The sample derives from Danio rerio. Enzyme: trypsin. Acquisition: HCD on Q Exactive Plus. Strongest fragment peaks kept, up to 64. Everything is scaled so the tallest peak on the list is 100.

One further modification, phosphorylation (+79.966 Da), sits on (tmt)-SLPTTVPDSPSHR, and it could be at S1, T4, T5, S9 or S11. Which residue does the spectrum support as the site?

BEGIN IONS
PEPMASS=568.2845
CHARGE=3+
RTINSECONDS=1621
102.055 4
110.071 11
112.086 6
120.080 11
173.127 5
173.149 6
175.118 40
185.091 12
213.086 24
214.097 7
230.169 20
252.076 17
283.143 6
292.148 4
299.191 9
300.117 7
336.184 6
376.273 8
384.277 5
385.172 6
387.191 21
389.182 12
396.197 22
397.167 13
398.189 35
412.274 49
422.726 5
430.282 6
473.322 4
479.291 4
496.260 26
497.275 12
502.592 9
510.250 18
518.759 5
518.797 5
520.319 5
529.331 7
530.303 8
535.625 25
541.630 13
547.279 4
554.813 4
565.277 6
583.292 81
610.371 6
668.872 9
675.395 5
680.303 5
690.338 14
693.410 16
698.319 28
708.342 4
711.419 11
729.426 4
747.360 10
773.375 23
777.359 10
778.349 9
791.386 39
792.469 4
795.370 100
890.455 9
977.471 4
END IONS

(tmt)-S(ph)LPTTVPDSPSHR, modified at S1. Supporting ion data: b1 at 397.167 and b2 at 510.250. Fit: S1, not T4. Ion evidence (b1 at 397.167, b2 at 510.250 and b4 at 708.342) fits S1, not T5. Agreement with y7^2+ at 398.189, y5 at 583.292 and y7 at 795.370 is found for S1 but not for S9.

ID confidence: almost certain, 99%
Marked peaks: 795.370 (y7), 583.292 (y5), 412.274 (b2-H3PO4), 175.118 (y1), 791.386 (b5-H2O), 398.189 (y7^2+), 698.319 (y6), 496.260 (y4), 535.625 (p-H3PO4^3+), 213.086 (internal-PD), 230.169 (tag ion), 510.250 (b2), 690.338 (b4-H2O), 397.167 (b1), 185.091 (internal-SP), 389.182 (y7-H2O^2+), 711.419 (b5-H3PO4), 110.071 (Imm-H), 777.359 (y7-H2O), 778.349 (y7-NH3), 890.455 (b6-H2O), 300.117 (internal-PDS), 565.277 (y5-H2O), 112.086 (Imm-R-NH3), 283.143 (y5-H2O^2+), 610.371 (b4-H3PO4), 680.303 (y6-H2O), 708.342 (b4), 977.471 (y9-H2O), 292.148 (y5^2+)